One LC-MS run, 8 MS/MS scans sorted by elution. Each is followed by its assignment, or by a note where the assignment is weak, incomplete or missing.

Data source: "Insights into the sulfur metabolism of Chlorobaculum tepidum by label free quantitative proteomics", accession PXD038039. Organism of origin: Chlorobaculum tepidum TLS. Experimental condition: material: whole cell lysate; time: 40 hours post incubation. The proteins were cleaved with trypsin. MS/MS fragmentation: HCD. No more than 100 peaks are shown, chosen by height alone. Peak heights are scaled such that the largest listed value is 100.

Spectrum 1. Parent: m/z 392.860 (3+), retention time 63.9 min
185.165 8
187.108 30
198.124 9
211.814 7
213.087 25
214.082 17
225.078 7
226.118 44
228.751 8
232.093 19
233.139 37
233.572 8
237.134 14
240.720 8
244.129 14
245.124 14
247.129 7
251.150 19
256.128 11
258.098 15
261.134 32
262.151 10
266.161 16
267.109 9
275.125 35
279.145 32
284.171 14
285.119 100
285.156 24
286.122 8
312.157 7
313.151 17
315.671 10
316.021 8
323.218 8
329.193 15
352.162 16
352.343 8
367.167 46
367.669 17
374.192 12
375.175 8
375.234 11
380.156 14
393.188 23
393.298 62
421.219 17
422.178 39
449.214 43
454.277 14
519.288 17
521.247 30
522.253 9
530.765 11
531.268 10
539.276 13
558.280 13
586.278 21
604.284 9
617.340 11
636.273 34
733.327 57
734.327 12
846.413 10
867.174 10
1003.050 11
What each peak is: y2 at 285.119, y3 at 422.178, y4 at 521.247, y5 at 636.273, y6 at 733.327, y6²⁺ at 367.167, y7 at 846.413, b3 at 232.093, y2-H2O at 267.109, b3-H2O at 214.082, b4-H2O at 313.151, internal GSV-H2O at 226.118, internal GSV at 244.129, internal PDV at 312.157, internal DVH at 352.162, internal VHH at 374.192, internal PDVH at 449.214, y2 M+1 at 286.122, y6²⁺ M+1 at 367.669, y4 M+1 at 522.253, y6 M+1 at 734.327
Candidate sequences:
1. SGSVLPDVHHE | almost certain
Bond coverage: 7 of 10; From protein: Sel1 repeat family protein (CT0958, Q8KDT6)

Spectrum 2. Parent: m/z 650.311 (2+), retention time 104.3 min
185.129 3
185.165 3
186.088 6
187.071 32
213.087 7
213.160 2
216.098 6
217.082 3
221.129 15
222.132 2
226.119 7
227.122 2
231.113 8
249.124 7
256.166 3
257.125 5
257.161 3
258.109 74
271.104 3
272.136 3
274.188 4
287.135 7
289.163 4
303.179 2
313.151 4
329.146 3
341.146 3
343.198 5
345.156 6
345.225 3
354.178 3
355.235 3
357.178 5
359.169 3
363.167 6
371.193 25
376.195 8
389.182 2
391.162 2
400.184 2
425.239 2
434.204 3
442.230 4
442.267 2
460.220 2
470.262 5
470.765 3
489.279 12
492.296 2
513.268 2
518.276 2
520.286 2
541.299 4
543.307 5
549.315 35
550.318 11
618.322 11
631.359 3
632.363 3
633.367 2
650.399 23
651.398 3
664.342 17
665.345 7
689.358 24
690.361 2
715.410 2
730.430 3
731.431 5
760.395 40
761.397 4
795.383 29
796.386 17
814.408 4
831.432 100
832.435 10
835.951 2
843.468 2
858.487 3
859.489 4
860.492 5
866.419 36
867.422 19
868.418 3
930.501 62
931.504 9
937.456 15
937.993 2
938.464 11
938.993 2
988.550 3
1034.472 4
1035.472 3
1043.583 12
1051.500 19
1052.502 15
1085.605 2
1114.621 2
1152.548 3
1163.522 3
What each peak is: y2 at 274.188, y3 at 345.225, y4 at 492.296, y5 at 549.315, y6 at 664.342, y7 at 795.383, y8 at 866.419, y9 at 937.456, y10 at 1051.500, y11 at 1152.548, b2 at 249.124, b3 at 363.167, b4 at 434.204, y2-NH3 at 257.161, y10-NH3 at 1034.472, b2-H2O at 231.113, b3-H2O at 345.156, a2 at 221.129, internal NAA at 257.125, internal TNA at 287.135, internal DGFA at 391.162, a2 M+1 at 222.132, y5 M+1 at 550.318, y6 M+1 at 665.345, y7 M+1 at 796.386, y8 M+1 at 867.422, y8 M+2 at 868.418, y9 M+1 at 938.464, y10-NH3 M+1 at 1035.472, y10 M+1 at 1052.502
Candidate sequences:
1. FTNAAMDGFAVR | almost certain
Bond coverage: 10 of 11; From protein: Molybdopterin molybdenumtransferase (moeA, Q8KCT1)
Likely interfering peptide: DAALVAAAELSNR (2+, m/z 650.85): b2 at 187.071, b3 at 258.109, y2 at 289.163, b4 at 371.193, y3 at 376.195, b5 at 470.262, y4 at 489.279, b6 at 541.299, y5 at 618.322, y6 at 689.358, y7 at 760.395, y8 at 831.432, y9 at 930.501, y10 at 1043.583, y11 at 1114.621

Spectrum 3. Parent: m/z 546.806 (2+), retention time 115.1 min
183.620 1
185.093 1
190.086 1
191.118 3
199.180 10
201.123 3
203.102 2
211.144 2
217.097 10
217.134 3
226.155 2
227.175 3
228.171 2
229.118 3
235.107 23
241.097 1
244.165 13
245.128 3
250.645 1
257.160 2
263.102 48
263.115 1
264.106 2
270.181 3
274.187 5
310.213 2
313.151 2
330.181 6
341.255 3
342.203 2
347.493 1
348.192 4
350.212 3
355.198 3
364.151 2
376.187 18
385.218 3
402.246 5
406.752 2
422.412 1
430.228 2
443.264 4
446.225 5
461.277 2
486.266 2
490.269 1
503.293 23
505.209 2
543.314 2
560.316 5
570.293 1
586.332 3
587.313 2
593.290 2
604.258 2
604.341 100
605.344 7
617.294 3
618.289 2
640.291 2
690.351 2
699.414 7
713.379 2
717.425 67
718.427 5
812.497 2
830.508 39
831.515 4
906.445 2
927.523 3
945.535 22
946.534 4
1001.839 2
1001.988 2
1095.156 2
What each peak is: y2 at 274.187, y3 at 402.246, y4 at 503.293, y5 at 604.341, y6 at 717.425, y7 at 830.508, y8 at 945.535, b2 at 263.102, b3 at 376.187, y2-NH3 at 257.160, y3-NH3 at 385.218, y4-NH3 at 486.266, y5-H2O at 586.332, y5-NH3 at 587.313, y6-H2O at 699.414, y6-H2O²⁺ at 350.212, y7-H2O at 812.497, y7-H2O²⁺ at 406.752, y8-H2O at 927.523, a2 at 235.107, a3 at 348.192, internal TT-H2O at 185.093, internal LL-CO at 199.180, internal DL-CO at 201.123, internal TT at 203.102, internal LL at 227.175, internal DL at 229.118, internal DLL at 342.203, internal TTQV at 430.228, b2 M+1 at 264.106, y5 M+1 at 605.344, y6 M+1 at 718.427, y7 M+1 at 831.515, y8 M+1 at 946.534
Candidate sequences:
1. FDLLTTQVR | almost certain
Bond coverage: 7 of 8; From protein: Outer membrane protein, putative (CT0107, Q8KG61)

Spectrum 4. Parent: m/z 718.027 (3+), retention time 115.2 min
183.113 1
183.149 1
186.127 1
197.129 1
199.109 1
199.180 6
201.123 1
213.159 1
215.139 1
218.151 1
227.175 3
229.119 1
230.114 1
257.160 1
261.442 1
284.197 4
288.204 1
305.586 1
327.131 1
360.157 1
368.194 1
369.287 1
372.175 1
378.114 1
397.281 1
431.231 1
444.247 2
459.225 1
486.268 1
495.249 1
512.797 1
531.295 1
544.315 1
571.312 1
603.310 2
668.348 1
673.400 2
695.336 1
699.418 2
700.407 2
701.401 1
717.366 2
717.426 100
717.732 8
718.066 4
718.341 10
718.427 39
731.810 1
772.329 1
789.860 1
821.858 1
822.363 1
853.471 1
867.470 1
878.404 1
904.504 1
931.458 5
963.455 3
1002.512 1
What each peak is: y2 at 218.151, y6 at 695.336, y14²⁺ at 772.329, y15²⁺ at 821.858, y16²⁺ at 878.404, y18²⁺ at 963.455, b2 at 227.175, b3 at 284.197, b4 at 397.281, y2-NH3 at 201.123, y15-CH4SO²⁺ at 789.860, y18-CH4SO²⁺ at 931.458, a2 at 199.180, a4 at 369.287, y15²⁺ M+1 at 822.363
Candidate sequences:
1. LLGLIVNRDDGSGM(+15.99)AENYAK | highly likely
Bond coverage: 7 of 19; From protein: Chlorophyllide reductase, BchX subunit (bchX, Q8KCJ6)

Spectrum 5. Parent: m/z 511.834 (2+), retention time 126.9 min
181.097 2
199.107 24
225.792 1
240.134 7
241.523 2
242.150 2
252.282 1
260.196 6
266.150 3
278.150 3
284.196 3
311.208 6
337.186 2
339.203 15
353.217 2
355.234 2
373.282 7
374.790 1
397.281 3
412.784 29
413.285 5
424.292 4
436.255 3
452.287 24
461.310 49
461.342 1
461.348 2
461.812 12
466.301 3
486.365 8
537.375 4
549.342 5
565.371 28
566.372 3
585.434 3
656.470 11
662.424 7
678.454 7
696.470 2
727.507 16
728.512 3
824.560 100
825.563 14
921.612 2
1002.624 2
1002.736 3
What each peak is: y2 at 260.196, y3 at 373.282, y4 at 486.365, y5 at 585.434, y6 at 656.470, y7 at 727.507, y8 at 824.560, y8²⁺ at 412.784, y9 at 921.612, y9²⁺ at 461.310, b2 at 199.107, b2-H2O at 181.097, b3-H2O at 278.150, internal PAA at 240.134, internal AAV at 242.150, internal PPA at 266.150, internal AVL at 284.196, internal PPAA at 337.186, internal PAAV at 339.203, internal AAVL at 355.234, internal AVLL at 397.281, internal PPAAV at 436.255, internal PAAVL at 452.287, internal PPAAVL at 549.342, internal PAAVLL at 565.371, y8²⁺ M+1 at 413.285, y9²⁺ M+1 at 461.812, internal PAAVLL M+1 at 566.372, y7 M+1 at 728.512, y8 M+1 at 825.563
Candidate sequences:
1. TPPAAVLLLK | almost certain
Bond coverage: 8 of 9; From protein: Large ribosomal subunit protein uL11 (rplK, Q8KG19)

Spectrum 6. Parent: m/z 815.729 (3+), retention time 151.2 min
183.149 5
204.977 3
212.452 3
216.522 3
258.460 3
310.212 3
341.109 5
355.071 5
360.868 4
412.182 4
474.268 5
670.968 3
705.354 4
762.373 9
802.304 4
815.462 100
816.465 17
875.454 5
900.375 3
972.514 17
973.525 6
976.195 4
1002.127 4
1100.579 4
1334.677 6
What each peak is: y6 at 705.354, y7 at 762.373, y8 at 875.454, y9 at 972.514, y11 at 1100.579, y13 at 1334.677, b3 at 341.109, b7 at 802.304, internal PIV at 310.212, y9 M+1 at 973.525
Candidate sequences:
1. (-17.03)-QNDVSQM(+15.99)PIVSFGAPIGSISENR | highly likely
Bond coverage: 8 of 22; From protein: Cysteine synthase/cystathionine beta-synthase family protein (CT1921, Q8KB68)

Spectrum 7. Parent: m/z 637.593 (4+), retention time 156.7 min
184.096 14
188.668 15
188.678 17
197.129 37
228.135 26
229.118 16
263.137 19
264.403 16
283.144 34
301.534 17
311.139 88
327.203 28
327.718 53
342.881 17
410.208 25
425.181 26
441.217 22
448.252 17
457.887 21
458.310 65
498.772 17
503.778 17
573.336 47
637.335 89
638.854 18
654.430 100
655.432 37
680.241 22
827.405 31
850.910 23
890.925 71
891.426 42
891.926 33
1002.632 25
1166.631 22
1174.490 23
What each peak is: y4 at 458.310, y6 at 654.430, y6²⁺ at 327.718, b10 at 1166.631, b16²⁺ at 890.925, y6 M+1 at 655.432, b16²⁺ M+1 at 891.426, b16²⁺ M+2 at 891.926
Candidate sequences:
1. REVPVTGWLQHM(+15.99)SDAGIPVLVAR | about even

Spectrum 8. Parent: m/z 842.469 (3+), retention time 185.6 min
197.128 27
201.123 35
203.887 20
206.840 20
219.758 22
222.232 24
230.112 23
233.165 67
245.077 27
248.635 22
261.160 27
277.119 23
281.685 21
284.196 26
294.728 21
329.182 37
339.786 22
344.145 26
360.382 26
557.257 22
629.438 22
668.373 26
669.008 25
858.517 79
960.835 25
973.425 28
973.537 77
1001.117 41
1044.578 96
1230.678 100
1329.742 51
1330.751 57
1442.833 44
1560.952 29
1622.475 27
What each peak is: y8 at 858.517, y9 at 973.537, y10 at 1044.578, y12 at 1230.678, y13 at 1329.742, y14 at 1442.833, b4 at 329.182, internal ALV at 284.196, internal VDE at 344.145, y13 M+1 at 1330.751
Candidate sequences:
1. GALSQALVDEVIVSVADGAVTVQRK | highly likely
Bond coverage: 7 of 24; From protein: Large ribosomal subunit protein uL6 (rplF, Q8KAI6)